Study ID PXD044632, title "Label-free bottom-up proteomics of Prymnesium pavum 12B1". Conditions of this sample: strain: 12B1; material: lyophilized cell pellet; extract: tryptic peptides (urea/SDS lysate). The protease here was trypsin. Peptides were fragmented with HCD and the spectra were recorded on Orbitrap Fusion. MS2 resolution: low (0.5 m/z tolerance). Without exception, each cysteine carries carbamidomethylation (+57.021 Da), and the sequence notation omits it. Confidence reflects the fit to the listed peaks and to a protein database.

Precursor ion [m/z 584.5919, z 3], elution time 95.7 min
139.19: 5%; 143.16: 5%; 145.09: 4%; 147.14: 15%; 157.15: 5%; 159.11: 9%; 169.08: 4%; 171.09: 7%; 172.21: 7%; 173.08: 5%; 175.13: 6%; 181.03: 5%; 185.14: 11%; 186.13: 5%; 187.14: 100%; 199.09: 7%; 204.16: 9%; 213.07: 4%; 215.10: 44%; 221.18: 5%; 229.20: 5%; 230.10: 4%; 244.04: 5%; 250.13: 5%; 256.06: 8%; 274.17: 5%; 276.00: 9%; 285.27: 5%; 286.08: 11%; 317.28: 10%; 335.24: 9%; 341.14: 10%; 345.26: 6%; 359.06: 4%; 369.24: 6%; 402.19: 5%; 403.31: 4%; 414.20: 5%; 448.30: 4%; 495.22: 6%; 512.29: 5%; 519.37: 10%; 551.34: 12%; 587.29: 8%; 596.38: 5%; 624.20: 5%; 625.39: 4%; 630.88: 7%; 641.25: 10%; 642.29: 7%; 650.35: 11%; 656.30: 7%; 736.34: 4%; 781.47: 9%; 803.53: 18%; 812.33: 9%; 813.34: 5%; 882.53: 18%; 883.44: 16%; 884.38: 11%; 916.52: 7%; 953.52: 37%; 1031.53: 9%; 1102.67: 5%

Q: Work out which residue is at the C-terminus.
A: It is lysine (K).

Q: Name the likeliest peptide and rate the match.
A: ESCDSAADLFHAIGMK
P(correct): 98%
Alternative assignments: -

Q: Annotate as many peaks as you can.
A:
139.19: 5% [?]; 143.16: 5% [?]; 145.09: 4% [?]; 147.14: 15% [y1]; 157.15: 5% [?]; 159.11: 9% [?]; 169.08: 4% [?]; 171.09: 7% [?]; 172.21: 7% [?]; 173.08: 5% [?]; 175.13: 6% [?]; 181.03: 5% [?]; 185.14: 11% [?]; 186.13: 5% [?]; 187.14: 100% [?]; 199.09: 7% [b2-H2O]; 204.16: 9% [?]; 213.07: 4% [?]; 215.10: 44% [?]; 221.18: 5% [?]; 229.20: 5% [?]; 230.10: 4% [?]; 244.04: 5% [?]; 250.13: 5% [?]; 256.06: 8% [?]; 274.17: 5% [?]; 276.00: 9% [?]; 285.27: 5% [?]; 286.08: 11% [?]; 317.28: 10% [y3-H2O]; 335.24: 9% [y3]; 341.14: 10% [?]; 345.26: 6% [?]; 359.06: 4% [b3-H2O]; 369.24: 6% [?]; 402.19: 5% [?]; 403.31: 4% [?]; 414.20: 5% [?]; 448.30: 4% [y4]; 495.22: 6% [?]; 512.29: 5% [?]; 519.37: 10% [y5]; 551.34: 12% [?]; 587.29: 8% [y11 2+]; 596.38: 5% [?]; 624.20: 5% [?]; 625.39: 4% [?]; 630.88: 7% [y12 2+]; 641.25: 10% [?]; 642.29: 7% [?]; 650.35: 11% [b6]; 656.30: 7% [?]; 736.34: 4% [?]; 781.47: 9% [?]; 803.53: 18% [y7]; 812.33: 9% [y15 2+]; 813.34: 5% [?]; 882.53: 18% [?]; 883.44: 16% [?]; 884.38: 11% [?]; 916.52: 7% [y8]; 953.52: 37% [?]; 1031.53: 9% [y9]; 1102.67: 5% [y10]

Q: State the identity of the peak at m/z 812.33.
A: At m/z 812.33: y15 2+, corresponding to the last 15 residues (SCDSAADLFHAIGMK), charge 2+.